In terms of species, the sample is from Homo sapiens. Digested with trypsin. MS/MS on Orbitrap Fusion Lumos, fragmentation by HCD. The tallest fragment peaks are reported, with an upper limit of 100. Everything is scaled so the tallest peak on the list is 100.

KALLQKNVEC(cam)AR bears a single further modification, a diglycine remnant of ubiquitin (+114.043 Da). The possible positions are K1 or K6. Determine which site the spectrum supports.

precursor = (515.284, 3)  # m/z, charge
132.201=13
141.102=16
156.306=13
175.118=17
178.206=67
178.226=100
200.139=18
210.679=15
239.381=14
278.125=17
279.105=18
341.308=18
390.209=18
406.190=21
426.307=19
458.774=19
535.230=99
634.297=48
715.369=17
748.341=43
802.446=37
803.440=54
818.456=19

Checked against b2 at 200.139 and b4 at 426.307: K6 fits, no fit for K1. site: K6 | peptide: KALLQK(gg)NVEC(cam)AR.

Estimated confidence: 98%
Peak identities: 175.118: y1; 406.190: y3; 535.230: y4; 634.297: y5; 748.341: y6; 200.139: b2; 426.307: b4